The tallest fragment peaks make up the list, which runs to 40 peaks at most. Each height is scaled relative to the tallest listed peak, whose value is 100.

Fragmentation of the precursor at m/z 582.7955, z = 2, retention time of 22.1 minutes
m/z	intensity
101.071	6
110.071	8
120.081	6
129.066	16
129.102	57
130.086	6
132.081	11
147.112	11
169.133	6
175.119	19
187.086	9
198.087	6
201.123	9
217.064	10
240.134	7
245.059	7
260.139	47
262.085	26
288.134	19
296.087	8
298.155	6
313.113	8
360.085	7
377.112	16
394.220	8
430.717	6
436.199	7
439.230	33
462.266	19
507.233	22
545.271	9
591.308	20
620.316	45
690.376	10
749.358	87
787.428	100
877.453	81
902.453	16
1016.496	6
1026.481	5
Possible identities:
- TWKELATC(+57.02)R [confident, 99%]
Chemical formula: C50H81N15O15S; Theoretical neutral mass: 1163.5757 Da; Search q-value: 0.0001; Taxon: Homo sapiens; Measured neutral mass: 1163.576 Da
Fragment assignments: y6 = 749.36, y7 = 877.45, a2 = 260.14, y5 = 620.32, y7++ = 439.23, y4 = 507.23, b2 = 288.13, y1 = 175.12, b4 = 545.27, y3 = 436.20, y7-NH3++ = 430.72
Likely also present: M(+15.99)NDPVESSLR, 2+, precursor 582.27. Ions: b2 = 262.09, b3 = 377.11, y4 = 462.27, y5 = 591.31, y6 = 690.38, y7 = 787.43, y8 = 902.45, y9 = 1016.50

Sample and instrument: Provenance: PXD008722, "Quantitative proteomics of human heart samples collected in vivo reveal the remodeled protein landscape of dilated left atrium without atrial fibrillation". The sample was sourced from Homo sapiens. Sample conditions: material: right atrium biopsy; clinical group: mitral valve regurgitation; fraction: 2. Protease for the digest: trypsin. Spectra were recorded on Q Exactive using HCD fragmentation.